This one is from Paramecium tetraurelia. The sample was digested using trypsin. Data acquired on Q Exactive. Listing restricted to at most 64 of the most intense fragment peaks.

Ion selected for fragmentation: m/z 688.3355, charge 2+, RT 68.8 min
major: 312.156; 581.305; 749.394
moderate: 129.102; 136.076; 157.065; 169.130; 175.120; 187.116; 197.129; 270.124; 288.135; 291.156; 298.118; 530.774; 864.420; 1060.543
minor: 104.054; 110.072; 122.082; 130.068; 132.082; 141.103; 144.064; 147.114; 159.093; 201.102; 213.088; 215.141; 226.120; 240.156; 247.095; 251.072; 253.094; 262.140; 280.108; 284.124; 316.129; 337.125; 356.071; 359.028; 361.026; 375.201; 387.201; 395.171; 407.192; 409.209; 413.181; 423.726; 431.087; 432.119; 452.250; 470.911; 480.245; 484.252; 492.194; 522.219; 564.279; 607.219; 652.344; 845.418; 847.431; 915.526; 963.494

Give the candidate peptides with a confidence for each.
EWPVDPAPPPDR (confidence 99%)

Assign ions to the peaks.
  159.093 imm. W
  175.120 y1
  197.129 int PV
  213.088 int DP
  284.124 int DPA
  288.135 a2
  298.118 b2-H2O
  312.156 int PVD
  316.129 b2
  375.201 y7²⁺
  387.201 y3
  395.171 b3-H2O
  407.192 int PPPD
  409.209 int PVDP
  413.181 b3
  480.245 int PVDPA
  484.252 y4
  530.774 y10²⁺
  564.279 y5-NH3
  581.305 y5
  652.344 y6
  749.394 y7
  864.420 y8
  963.494 y9
  1060.543 y10

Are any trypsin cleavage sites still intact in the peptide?
None.

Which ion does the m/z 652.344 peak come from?
m/z 652.344 is due to y6, that is, the last 6 residues (APPPDR), charge 1+.

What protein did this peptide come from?
Uncharacterized protein (GSPATT00020858001, A0DVY8), residues 1758 to 1769 (other genes whose proteins hold it: 2).